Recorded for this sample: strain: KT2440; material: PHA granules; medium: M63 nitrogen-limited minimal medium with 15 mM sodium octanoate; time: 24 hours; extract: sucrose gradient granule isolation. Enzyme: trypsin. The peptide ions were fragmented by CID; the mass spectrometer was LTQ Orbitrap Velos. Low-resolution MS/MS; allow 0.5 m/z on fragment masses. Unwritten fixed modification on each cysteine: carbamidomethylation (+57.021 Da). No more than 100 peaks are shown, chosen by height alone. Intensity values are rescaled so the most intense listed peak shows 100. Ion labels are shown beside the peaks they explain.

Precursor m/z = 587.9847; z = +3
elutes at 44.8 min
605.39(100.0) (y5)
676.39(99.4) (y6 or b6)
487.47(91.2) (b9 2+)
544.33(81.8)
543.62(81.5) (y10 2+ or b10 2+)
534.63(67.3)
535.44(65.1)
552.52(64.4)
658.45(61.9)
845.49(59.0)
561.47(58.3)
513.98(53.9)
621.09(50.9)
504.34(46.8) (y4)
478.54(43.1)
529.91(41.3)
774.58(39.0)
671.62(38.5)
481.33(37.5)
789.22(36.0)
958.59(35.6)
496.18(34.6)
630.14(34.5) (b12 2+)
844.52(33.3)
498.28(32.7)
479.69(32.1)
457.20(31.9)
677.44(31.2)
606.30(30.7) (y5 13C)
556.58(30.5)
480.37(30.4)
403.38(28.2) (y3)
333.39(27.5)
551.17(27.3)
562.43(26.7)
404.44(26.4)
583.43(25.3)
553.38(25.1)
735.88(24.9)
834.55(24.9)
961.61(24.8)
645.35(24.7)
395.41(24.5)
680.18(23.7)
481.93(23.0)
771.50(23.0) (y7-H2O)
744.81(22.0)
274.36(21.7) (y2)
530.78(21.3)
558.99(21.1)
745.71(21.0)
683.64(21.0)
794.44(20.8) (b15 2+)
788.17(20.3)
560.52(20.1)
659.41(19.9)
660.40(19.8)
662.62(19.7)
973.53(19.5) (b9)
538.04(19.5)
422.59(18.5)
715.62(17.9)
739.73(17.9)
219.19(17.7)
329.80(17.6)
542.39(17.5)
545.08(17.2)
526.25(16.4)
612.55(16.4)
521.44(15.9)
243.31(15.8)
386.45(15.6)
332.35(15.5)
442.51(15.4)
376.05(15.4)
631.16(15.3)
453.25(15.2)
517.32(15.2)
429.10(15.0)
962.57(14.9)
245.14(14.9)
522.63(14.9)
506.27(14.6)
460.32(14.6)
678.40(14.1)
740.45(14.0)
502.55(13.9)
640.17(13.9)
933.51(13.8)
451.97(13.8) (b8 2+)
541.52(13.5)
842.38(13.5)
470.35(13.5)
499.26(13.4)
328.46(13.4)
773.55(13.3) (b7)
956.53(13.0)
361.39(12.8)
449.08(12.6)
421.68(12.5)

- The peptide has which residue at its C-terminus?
  Arginine, i.e. R.

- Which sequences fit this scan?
  QHISLPPEALATTEVR [very strong]

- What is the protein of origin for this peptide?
  Agglutination protein (tolC, Q88EE6), residues 428 to 443.

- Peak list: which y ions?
  y2, y3, y4 and y5.

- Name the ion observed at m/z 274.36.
  Peak m/z 274.36 -> y2: the last 2 residues (VR), charge 1+.

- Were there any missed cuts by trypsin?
  Zero missed sites.